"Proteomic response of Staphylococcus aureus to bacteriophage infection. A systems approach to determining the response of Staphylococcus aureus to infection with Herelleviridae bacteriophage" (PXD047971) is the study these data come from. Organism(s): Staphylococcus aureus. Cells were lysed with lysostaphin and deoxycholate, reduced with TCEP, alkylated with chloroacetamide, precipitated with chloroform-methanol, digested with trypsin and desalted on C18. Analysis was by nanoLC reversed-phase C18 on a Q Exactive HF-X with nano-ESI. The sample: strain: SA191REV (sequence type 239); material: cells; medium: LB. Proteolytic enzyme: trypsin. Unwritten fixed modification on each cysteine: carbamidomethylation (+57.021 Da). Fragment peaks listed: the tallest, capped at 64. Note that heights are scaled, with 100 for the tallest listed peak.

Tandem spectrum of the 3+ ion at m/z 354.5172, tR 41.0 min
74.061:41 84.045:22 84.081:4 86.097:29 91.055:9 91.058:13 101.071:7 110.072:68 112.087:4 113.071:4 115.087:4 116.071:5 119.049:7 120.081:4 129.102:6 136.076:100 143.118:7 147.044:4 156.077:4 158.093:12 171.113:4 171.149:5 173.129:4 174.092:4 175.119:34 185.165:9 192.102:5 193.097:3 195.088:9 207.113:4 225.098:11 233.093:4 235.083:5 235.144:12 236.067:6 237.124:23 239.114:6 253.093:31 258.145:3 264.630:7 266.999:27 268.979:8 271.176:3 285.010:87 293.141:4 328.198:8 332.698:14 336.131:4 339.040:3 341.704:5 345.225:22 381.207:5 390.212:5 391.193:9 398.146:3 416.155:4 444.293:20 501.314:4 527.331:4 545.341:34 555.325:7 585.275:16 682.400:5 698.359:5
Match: TYDHTVGIR
Confidence: confident
Modified residues: none | Theoretical neutral mass: 1060.5302 Da | Precursor error: -0.4 ppm | Share of listed intensity explained: 58% | Bonds covered: 5 of 8 | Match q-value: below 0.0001
Peak labels: {"74.061": "a1", "86.097": "imm. L/I", "110.072": "imm. H", "112.087": "imm. R-NH3", "136.076": "imm. Y", "143.118": "internal GI-CO", "158.093": "y1-NH3", "171.113": "internal GI", "175.119": "y1", "225.098": "internal DH-CO", "237.124": "a2", "239.114": "internal HT", "253.093": "internal DH", "258.145": "internal TVG", "271.176": "y2-NH3", "328.198": "y3-NH3", "332.698": "y6-H2O 2+", "341.704": "y6 2+", "345.225": "y3", "390.212": "y7-H2O 2+", "416.155": "internal YDH", "444.293": "y4", "527.331": "y5-H2O", "545.341": "y5", "682.400": "y6"}